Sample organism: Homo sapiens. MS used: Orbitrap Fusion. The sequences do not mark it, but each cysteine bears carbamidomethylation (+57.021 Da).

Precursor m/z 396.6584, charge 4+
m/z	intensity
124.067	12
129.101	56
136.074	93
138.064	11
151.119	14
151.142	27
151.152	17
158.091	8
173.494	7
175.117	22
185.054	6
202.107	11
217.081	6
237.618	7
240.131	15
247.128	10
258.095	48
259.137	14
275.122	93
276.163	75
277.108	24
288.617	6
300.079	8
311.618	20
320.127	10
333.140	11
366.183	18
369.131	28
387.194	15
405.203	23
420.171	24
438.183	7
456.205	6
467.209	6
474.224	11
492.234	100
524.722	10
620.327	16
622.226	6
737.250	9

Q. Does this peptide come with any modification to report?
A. Yes, it carries phosphorylation on S5.

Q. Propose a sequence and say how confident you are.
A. HHYDS[Phospho]DEKSETR (prob. 99%)

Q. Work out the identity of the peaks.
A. Imm-Y = 136.074, b2^2+ = 138.064, y1-NH3 = 158.091, y1 = 175.117, internal SE = 217.081, y4-H2O^2+ = 237.618, a2 = 247.128, y2-NH3 = 259.137, b2 = 275.122, y2 = 276.163, b4^2+ = 277.108, b5-H3PO4^2+ = 311.618, y6-H2O^2+ = 366.183, b6-H3PO4^2+ = 369.131, y3-H2O = 387.194, y3 = 405.203, b3-H2O = 420.171, b3 = 438.183, y8-H3PO4^2+ = 467.209, y4-H2O = 474.224, y4 = 492.234, y9-H3PO4^2+ = 524.722, y5 = 620.327, b5-H3PO4 = 622.226, b6-H3PO4 = 737.250

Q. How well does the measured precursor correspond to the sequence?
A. m/z (calc) = 396.6585; error = -0.3 ppm.